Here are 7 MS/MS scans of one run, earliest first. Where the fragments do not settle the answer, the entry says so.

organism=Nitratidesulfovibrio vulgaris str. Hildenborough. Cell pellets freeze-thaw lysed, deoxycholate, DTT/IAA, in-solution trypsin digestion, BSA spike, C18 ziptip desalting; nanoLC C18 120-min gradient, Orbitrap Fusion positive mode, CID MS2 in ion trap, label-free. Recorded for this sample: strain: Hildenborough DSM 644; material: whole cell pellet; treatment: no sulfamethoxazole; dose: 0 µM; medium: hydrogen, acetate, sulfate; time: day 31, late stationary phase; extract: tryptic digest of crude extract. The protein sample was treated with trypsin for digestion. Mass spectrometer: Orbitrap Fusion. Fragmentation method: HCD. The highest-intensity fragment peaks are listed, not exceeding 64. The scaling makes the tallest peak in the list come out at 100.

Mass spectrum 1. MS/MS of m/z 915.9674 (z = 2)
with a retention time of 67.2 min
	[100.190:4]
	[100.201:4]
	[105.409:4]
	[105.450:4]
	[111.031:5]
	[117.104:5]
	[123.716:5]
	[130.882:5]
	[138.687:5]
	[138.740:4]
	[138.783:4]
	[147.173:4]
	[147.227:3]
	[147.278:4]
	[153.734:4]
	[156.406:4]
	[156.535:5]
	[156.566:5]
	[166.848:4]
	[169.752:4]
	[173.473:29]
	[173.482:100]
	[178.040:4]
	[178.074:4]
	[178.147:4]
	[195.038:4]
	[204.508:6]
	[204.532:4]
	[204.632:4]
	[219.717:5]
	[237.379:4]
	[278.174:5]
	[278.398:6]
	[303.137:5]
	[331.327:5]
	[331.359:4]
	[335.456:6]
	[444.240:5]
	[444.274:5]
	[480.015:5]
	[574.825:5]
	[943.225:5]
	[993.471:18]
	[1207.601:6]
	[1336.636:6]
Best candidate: NLPAVETLGGASVIC(cam)SDK (60%)
Marked peaks:
	[100.190:4] (n/a)
	[100.201:4] (n/a)
	[105.409:4] (n/a)
	[105.450:4] (n/a)
	[111.031:5] (n/a)
	[117.104:5] (n/a)
	[123.716:5] (n/a)
	[130.882:5] (n/a)
	[138.687:5] (n/a)
	[138.740:4] (n/a)
	[138.783:4] (n/a)
	[147.173:4] (n/a)
	[147.227:3] (n/a)
	[147.278:4] (n/a)
	[153.734:4] (n/a)
	[156.406:4] (n/a)
	[156.535:5] (n/a)
	[156.566:5] (n/a)
	[166.848:4] (n/a)
	[169.752:4] (n/a)
	[173.473:29] (n/a)
	[173.482:100] (n/a)
	[178.040:4] (n/a)
	[178.074:4] (n/a)
	[178.147:4] (n/a)
	[195.038:4] (n/a)
	[204.508:6] (n/a)
	[204.532:4] (n/a)
	[204.632:4] (n/a)
	[219.717:5] (n/a)
	[237.379:4] (n/a)
	[278.174:5] (n/a)
	[278.398:6] (n/a)
	[303.137:5] (n/a)
	[331.327:5] (n/a)
	[331.359:4] (n/a)
	[335.456:6] (n/a)
	[444.240:5] (n/a)
	[444.274:5] (n/a)
	[480.015:5] (n/a)
	[574.825:5] (n/a)
	[943.225:5] (n/a)
	[993.471:18] (y10)
	[1207.601:6] (y12)
	[1336.636:6] (y13)

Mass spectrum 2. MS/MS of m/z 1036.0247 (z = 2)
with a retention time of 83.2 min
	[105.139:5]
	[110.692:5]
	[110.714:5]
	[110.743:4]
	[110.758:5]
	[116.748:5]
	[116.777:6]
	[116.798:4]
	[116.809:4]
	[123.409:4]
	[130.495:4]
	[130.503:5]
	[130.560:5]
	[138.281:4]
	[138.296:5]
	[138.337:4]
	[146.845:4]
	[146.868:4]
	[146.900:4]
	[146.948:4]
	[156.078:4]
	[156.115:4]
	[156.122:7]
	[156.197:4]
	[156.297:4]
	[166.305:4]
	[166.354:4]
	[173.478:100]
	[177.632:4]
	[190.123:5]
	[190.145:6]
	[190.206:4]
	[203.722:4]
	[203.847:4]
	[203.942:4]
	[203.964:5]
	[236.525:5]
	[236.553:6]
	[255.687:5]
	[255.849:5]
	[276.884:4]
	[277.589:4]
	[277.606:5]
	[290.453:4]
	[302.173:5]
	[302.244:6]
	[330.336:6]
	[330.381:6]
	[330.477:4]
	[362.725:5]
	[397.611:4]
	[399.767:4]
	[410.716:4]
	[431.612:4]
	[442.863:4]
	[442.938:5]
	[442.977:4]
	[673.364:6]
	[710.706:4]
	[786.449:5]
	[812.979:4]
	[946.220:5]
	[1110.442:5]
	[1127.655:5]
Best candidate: VSEVGPDEMILDIGPATATR (60%)
Marked peaks:
	[105.139:5] (n/a)
	[110.692:5] (n/a)
	[110.714:5] (n/a)
	[110.743:4] (n/a)
	[110.758:5] (n/a)
	[116.748:5] (n/a)
	[116.777:6] (n/a)
	[116.798:4] (n/a)
	[116.809:4] (n/a)
	[123.409:4] (n/a)
	[130.495:4] (n/a)
	[130.503:5] (n/a)
	[130.560:5] (n/a)
	[138.281:4] (n/a)
	[138.296:5] (n/a)
	[138.337:4] (n/a)
	[146.845:4] (n/a)
	[146.868:4] (n/a)
	[146.900:4] (n/a)
	[146.948:4] (n/a)
	[156.078:4] (n/a)
	[156.115:4] (n/a)
	[156.122:7] (n/a)
	[156.197:4] (n/a)
	[156.297:4] (n/a)
	[166.305:4] (n/a)
	[166.354:4] (n/a)
	[173.478:100] (n/a)
	[177.632:4] (n/a)
	[190.123:5] (n/a)
	[190.145:6] (n/a)
	[190.206:4] (n/a)
	[203.722:4] (n/a)
	[203.847:4] (n/a)
	[203.942:4] (n/a)
	[203.964:5] (n/a)
	[236.525:5] (n/a)
	[236.553:6] (n/a)
	[255.687:5] (n/a)
	[255.849:5] (n/a)
	[276.884:4] (n/a)
	[277.589:4] (n/a)
	[277.606:5] (n/a)
	[290.453:4] (n/a)
	[302.173:5] (n/a)
	[302.244:6] (n/a)
	[330.336:6] (n/a)
	[330.381:6] (n/a)
	[330.477:4] (n/a)
	[362.725:5] (n/a)
	[397.611:4] (n/a)
	[399.767:4] (n/a)
	[410.716:4] (n/a)
	[431.612:4] (n/a)
	[442.863:4] (n/a)
	[442.938:5] (n/a)
	[442.977:4] (n/a)
	[673.364:6] (y7)
	[710.706:4] (n/a)
	[786.449:5] (y8)
	[812.979:4] (n/a)
	[946.220:5] (n/a)
	[1110.442:5] (n/a)
	[1127.655:5] (y11)

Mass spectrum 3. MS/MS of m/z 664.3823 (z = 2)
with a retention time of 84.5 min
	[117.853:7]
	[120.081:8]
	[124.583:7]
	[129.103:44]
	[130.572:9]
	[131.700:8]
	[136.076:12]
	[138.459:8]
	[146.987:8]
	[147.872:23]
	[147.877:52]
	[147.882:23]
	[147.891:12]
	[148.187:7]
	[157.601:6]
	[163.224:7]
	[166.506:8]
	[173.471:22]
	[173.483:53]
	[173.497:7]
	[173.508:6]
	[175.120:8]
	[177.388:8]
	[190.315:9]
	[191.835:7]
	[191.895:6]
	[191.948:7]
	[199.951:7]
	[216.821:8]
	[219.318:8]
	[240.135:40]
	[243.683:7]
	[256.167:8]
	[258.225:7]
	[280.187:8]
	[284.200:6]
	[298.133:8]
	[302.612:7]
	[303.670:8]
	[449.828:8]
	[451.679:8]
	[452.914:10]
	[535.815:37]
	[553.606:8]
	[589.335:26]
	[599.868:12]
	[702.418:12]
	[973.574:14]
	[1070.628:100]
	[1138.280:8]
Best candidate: EKPGTLLATIER (99%)
Marked peaks:
	[117.853:7] (n/a)
	[120.081:8] (n/a)
	[124.583:7] (n/a)
	[129.103:44] (n/a)
	[130.572:9] (n/a)
	[131.700:8] (n/a)
	[136.076:12] (n/a)
	[138.459:8] (n/a)
	[146.987:8] (n/a)
	[147.872:23] (n/a)
	[147.877:52] (n/a)
	[147.882:23] (n/a)
	[147.891:12] (n/a)
	[148.187:7] (n/a)
	[157.601:6] (n/a)
	[163.224:7] (n/a)
	[166.506:8] (n/a)
	[173.471:22] (n/a)
	[173.483:53] (n/a)
	[173.497:7] (n/a)
	[173.508:6] (n/a)
	[175.120:8] (y1)
	[177.388:8] (n/a)
	[190.315:9] (n/a)
	[191.835:7] (n/a)
	[191.895:6] (n/a)
	[191.948:7] (n/a)
	[199.951:7] (n/a)
	[216.821:8] (n/a)
	[219.318:8] (n/a)
	[240.135:40] (b2-H2O)
	[243.683:7] (n/a)
	[256.167:8] (n/a)
	[258.225:7] (n/a)
	[280.187:8] (n/a)
	[284.200:6] (n/a)
	[298.133:8] (n/a)
	[302.612:7] (n/a)
	[303.670:8] (n/a)
	[449.828:8] (n/a)
	[451.679:8] (n/a)
	[452.914:10] (n/a)
	[535.815:37] (y10++)
	[553.606:8] (n/a)
	[589.335:26] (y5)
	[599.868:12] (y11++)
	[702.418:12] (y6)
	[973.574:14] (y9)
	[1070.628:100] (y10)
	[1138.280:8] (n/a)

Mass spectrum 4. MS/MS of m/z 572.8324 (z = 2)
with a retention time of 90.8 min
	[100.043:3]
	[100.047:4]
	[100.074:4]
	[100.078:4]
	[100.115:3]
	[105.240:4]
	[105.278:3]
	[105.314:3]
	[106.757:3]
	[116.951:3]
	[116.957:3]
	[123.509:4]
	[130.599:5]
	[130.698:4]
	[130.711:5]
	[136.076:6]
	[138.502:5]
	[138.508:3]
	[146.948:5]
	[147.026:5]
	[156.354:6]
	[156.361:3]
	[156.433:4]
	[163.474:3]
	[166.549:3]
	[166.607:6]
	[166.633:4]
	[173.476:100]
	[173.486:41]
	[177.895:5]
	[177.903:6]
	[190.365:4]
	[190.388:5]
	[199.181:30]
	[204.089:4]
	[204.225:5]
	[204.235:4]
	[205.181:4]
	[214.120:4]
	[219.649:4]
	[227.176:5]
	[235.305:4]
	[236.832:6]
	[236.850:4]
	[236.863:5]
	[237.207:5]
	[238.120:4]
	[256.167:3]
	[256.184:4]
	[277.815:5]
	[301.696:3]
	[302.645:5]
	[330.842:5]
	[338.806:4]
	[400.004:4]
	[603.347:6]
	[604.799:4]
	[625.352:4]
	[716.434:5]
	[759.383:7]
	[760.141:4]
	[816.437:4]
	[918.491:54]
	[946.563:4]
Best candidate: LLSDILDLSR (45%); or ILSDILDLSR (45%)
Marked peaks for the leading candidate:
	[100.043:3] (n/a)
	[100.047:4] (n/a)
	[100.074:4] (n/a)
	[100.078:4] (n/a)
	[100.115:3] (n/a)
	[105.240:4] (n/a)
	[105.278:3] (n/a)
	[105.314:3] (n/a)
	[106.757:3] (n/a)
	[116.951:3] (n/a)
	[116.957:3] (n/a)
	[123.509:4] (n/a)
	[130.599:5] (n/a)
	[130.698:4] (n/a)
	[130.711:5] (n/a)
	[136.076:6] (n/a)
	[138.502:5] (n/a)
	[138.508:3] (n/a)
	[146.948:5] (n/a)
	[147.026:5] (n/a)
	[156.354:6] (n/a)
	[156.361:3] (n/a)
	[156.433:4] (n/a)
	[163.474:3] (n/a)
	[166.549:3] (n/a)
	[166.607:6] (n/a)
	[166.633:4] (n/a)
	[173.476:100] (n/a)
	[173.486:41] (n/a)
	[177.895:5] (n/a)
	[177.903:6] (n/a)
	[190.365:4] (n/a)
	[190.388:5] (n/a)
	[199.181:30] (a2)
	[204.089:4] (n/a)
	[204.225:5] (n/a)
	[204.235:4] (n/a)
	[205.181:4] (n/a)
	[214.120:4] (n/a)
	[219.649:4] (n/a)
	[227.176:5] (b2)
	[235.305:4] (n/a)
	[236.832:6] (n/a)
	[236.850:4] (n/a)
	[236.863:5] (n/a)
	[237.207:5] (n/a)
	[238.120:4] (n/a)
	[256.167:3] (n/a)
	[256.184:4] (n/a)
	[277.815:5] (n/a)
	[301.696:3] (n/a)
	[302.645:5] (n/a)
	[330.842:5] (n/a)
	[338.806:4] (n/a)
	[400.004:4] (n/a)
	[603.347:6] (y5)
	[604.799:4] (n/a)
	[625.352:4] (n/a)
	[716.434:5] (y6)
	[759.383:7] (n/a)
	[760.141:4] (n/a)
	[816.437:4] (n/a)
	[918.491:54] (y8)
	[946.563:4] (n/a)

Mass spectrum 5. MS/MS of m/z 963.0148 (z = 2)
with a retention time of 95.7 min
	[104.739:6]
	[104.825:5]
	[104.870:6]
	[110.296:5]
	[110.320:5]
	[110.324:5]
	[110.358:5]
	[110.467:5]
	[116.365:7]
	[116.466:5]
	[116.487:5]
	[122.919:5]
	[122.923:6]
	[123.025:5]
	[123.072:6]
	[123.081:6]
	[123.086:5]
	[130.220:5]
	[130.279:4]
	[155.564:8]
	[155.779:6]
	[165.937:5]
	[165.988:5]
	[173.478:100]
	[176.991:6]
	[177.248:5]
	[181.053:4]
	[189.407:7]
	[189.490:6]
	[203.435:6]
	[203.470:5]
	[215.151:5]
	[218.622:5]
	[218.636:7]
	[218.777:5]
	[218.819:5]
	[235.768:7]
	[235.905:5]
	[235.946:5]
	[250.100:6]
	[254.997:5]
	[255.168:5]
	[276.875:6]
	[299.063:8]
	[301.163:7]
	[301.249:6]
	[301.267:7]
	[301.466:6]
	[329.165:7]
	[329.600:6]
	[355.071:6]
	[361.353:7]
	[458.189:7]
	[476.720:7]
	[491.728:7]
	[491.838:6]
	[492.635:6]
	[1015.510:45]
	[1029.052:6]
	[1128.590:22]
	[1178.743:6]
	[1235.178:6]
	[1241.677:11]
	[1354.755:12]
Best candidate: DVADGLLILPEEVEKER (90%)
Marked peaks:
	[104.739:6] (n/a)
	[104.825:5] (n/a)
	[104.870:6] (n/a)
	[110.296:5] (n/a)
	[110.320:5] (n/a)
	[110.324:5] (n/a)
	[110.358:5] (n/a)
	[110.467:5] (n/a)
	[116.365:7] (n/a)
	[116.466:5] (n/a)
	[116.487:5] (n/a)
	[122.919:5] (n/a)
	[122.923:6] (n/a)
	[123.025:5] (n/a)
	[123.072:6] (n/a)
	[123.081:6] (n/a)
	[123.086:5] (n/a)
	[130.220:5] (n/a)
	[130.279:4] (n/a)
	[155.564:8] (n/a)
	[155.779:6] (n/a)
	[165.937:5] (n/a)
	[165.988:5] (n/a)
	[173.478:100] (n/a)
	[176.991:6] (n/a)
	[177.248:5] (n/a)
	[181.053:4] (n/a)
	[189.407:7] (n/a)
	[189.490:6] (n/a)
	[203.435:6] (n/a)
	[203.470:5] (n/a)
	[215.151:5] (n/a)
	[218.622:5] (n/a)
	[218.636:7] (n/a)
	[218.777:5] (n/a)
	[218.819:5] (n/a)
	[235.768:7] (n/a)
	[235.905:5] (n/a)
	[235.946:5] (n/a)
	[250.100:6] (n/a)
	[254.997:5] (n/a)
	[255.168:5] (n/a)
	[276.875:6] (n/a)
	[299.063:8] (n/a)
	[301.163:7] (n/a)
	[301.249:6] (n/a)
	[301.267:7] (n/a)
	[301.466:6] (n/a)
	[329.165:7] (n/a)
	[329.600:6] (n/a)
	[355.071:6] (n/a)
	[361.353:7] (n/a)
	[458.189:7] (b5)
	[476.720:7] (n/a)
	[491.728:7] (n/a)
	[491.838:6] (n/a)
	[492.635:6] (n/a)
	[1015.510:45] (y8)
	[1029.052:6] (n/a)
	[1128.590:22] (y9)
	[1178.743:6] (n/a)
	[1235.178:6] (n/a)
	[1241.677:11] (y10)
	[1354.755:12] (y11)

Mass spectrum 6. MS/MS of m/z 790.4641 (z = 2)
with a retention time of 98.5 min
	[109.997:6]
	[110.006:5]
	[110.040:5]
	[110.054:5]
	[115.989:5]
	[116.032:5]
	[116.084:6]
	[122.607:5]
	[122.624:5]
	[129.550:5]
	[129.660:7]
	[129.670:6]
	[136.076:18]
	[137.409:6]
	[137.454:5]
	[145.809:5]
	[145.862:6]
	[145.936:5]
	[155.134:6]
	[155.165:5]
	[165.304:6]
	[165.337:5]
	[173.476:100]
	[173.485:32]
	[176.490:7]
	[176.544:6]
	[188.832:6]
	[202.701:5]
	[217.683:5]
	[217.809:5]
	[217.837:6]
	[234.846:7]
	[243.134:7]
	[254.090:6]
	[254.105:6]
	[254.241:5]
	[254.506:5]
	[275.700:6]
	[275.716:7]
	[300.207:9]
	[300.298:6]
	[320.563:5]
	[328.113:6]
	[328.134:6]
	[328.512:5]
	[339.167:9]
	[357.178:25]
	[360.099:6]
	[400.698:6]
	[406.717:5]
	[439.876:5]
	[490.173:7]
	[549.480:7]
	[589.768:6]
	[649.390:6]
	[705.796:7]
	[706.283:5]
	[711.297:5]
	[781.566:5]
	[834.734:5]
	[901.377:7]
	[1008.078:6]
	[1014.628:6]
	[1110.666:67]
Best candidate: ELNIPVIALSQLNR (60%)
Marked peaks:
	[109.997:6] (n/a)
	[110.006:5] (n/a)
	[110.040:5] (n/a)
	[110.054:5] (n/a)
	[115.989:5] (n/a)
	[116.032:5] (n/a)
	[116.084:6] (n/a)
	[122.607:5] (n/a)
	[122.624:5] (n/a)
	[129.550:5] (n/a)
	[129.660:7] (n/a)
	[129.670:6] (n/a)
	[136.076:18] (n/a)
	[137.409:6] (n/a)
	[137.454:5] (n/a)
	[145.809:5] (n/a)
	[145.862:6] (n/a)
	[145.936:5] (n/a)
	[155.134:6] (n/a)
	[155.165:5] (n/a)
	[165.304:6] (n/a)
	[165.337:5] (n/a)
	[173.476:100] (n/a)
	[173.485:32] (n/a)
	[176.490:7] (n/a)
	[176.544:6] (n/a)
	[188.832:6] (n/a)
	[202.701:5] (n/a)
	[217.683:5] (n/a)
	[217.809:5] (n/a)
	[217.837:6] (n/a)
	[234.846:7] (n/a)
	[243.134:7] (b2)
	[254.090:6] (n/a)
	[254.105:6] (n/a)
	[254.241:5] (n/a)
	[254.506:5] (n/a)
	[275.700:6] (n/a)
	[275.716:7] (n/a)
	[300.207:9] (n/a)
	[300.298:6] (n/a)
	[320.563:5] (n/a)
	[328.113:6] (n/a)
	[328.134:6] (n/a)
	[328.512:5] (n/a)
	[339.167:9] (b3-H2O)
	[357.178:25] (b3)
	[360.099:6] (n/a)
	[400.698:6] (n/a)
	[406.717:5] (n/a)
	[439.876:5] (n/a)
	[490.173:7] (n/a)
	[549.480:7] (n/a)
	[589.768:6] (n/a)
	[649.390:6] (n/a)
	[705.796:7] (n/a)
	[706.283:5] (n/a)
	[711.297:5] (n/a)
	[781.566:5] (n/a)
	[834.734:5] (n/a)
	[901.377:7] (n/a)
	[1008.078:6] (n/a)
	[1014.628:6] (n/a)
	[1110.666:67] (y10)

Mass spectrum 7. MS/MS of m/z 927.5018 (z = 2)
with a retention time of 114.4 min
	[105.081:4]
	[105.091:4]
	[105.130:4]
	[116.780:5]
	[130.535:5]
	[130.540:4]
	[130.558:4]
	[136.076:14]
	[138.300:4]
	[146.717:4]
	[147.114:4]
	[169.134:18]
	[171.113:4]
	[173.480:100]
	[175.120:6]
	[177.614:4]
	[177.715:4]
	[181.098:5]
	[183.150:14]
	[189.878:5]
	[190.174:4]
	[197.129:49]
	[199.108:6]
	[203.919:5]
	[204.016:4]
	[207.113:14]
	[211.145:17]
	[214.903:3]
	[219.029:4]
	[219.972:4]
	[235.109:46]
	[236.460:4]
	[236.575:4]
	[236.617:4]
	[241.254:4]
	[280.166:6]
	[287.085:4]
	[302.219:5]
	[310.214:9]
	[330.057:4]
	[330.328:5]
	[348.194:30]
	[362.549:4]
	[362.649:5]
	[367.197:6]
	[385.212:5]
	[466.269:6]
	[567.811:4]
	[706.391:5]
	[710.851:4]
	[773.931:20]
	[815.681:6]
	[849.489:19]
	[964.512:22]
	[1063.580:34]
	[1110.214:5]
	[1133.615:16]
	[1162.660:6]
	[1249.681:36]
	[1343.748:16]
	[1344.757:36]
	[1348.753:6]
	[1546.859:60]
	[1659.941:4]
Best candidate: AYLYPLPIELYEELK (90%)
Marked peaks:
	[105.081:4] (n/a)
	[105.091:4] (n/a)
	[105.130:4] (n/a)
	[116.780:5] (n/a)
	[130.535:5] (n/a)
	[130.540:4] (n/a)
	[130.558:4] (n/a)
	[136.076:14] (imm(Y))
	[138.300:4] (n/a)
	[146.717:4] (n/a)
	[147.114:4] (y1)
	[169.134:18] (n/a)
	[171.113:4] (n/a)
	[173.480:100] (n/a)
	[175.120:6] (n/a)
	[177.614:4] (n/a)
	[177.715:4] (n/a)
	[181.098:5] (n/a)
	[183.150:14] (n/a)
	[189.878:5] (n/a)
	[190.174:4] (n/a)
	[197.129:49] (n/a)
	[199.108:6] (n/a)
	[203.919:5] (n/a)
	[204.016:4] (n/a)
	[207.113:14] (a2)
	[211.145:17] (n/a)
	[214.903:3] (n/a)
	[219.029:4] (n/a)
	[219.972:4] (n/a)
	[235.109:46] (b2)
	[236.460:4] (n/a)
	[236.575:4] (n/a)
	[236.617:4] (n/a)
	[241.254:4] (n/a)
	[280.166:6] (n/a)
	[287.085:4] (n/a)
	[302.219:5] (n/a)
	[310.214:9] (n/a)
	[330.057:4] (n/a)
	[330.328:5] (n/a)
	[348.194:30] (b3)
	[362.549:4] (n/a)
	[362.649:5] (n/a)
	[367.197:6] (n/a)
	[385.212:5] (n/a)
	[466.269:6] (n/a)
	[567.811:4] (n/a)
	[706.391:5] (n/a)
	[710.851:4] (n/a)
	[773.931:20] (n/a)
	[815.681:6] (n/a)
	[849.489:19] (n/a)
	[964.512:22] (n/a)
	[1063.580:34] (n/a)
	[1110.214:5] (n/a)
	[1133.615:16] (y9)
	[1162.660:6] (n/a)
	[1249.681:36] (n/a)
	[1343.748:16] (y11)
	[1344.757:36] (n/a)
	[1348.753:6] (n/a)
	[1546.859:60] (n/a)
	[1659.941:4] (n/a)